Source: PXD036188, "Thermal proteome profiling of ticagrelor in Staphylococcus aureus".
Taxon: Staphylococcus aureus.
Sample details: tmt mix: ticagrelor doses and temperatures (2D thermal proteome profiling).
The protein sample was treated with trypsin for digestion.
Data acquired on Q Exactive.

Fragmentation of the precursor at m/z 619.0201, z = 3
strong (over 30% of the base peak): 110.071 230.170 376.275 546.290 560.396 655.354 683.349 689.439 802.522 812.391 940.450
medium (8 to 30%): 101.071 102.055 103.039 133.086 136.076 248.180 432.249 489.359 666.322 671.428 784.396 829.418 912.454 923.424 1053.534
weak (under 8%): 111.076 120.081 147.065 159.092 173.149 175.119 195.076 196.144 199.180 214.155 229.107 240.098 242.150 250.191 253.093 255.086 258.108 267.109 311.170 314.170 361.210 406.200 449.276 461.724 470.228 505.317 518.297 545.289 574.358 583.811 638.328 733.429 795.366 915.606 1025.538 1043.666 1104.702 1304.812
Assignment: (+229.16)-MANHEQIIEAIK(+229.16) 99%
Cleavages seen: 11 of 11 | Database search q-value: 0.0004 | Species: Staphylococcus aureus | Measured neutral mass: 1854.038 Da | Order not shown by the fragments: none
What each peak is:
ion	m/z
imm Q	101.071
imm E	102.055
imm H	110.071
imm H isotope	111.076
internal-QI-CO	214.155
cleaved tag	230.170
internal-EQ-H2O	240.098
internal-QI	242.150
internal-EQ	258.108
internal-HE	267.109
internal-IEA	314.170
b1	361.210
y1	376.275
b2	432.249
b6-H2O(2+)	461.724
y2	489.359
a3	518.297
b3	546.290
y3	560.396
b8(2+)	583.811
a4	655.354
b4-NH3	666.322
y4-H2O	671.428
b4	683.349
y4	689.439
a5	784.396
b5-NH3	795.366
y5	802.522
b5	812.391
a6	912.454
y6	915.606
b6-NH3	923.424
b6	940.450
a7	1025.538
y7	1043.666
b7	1053.534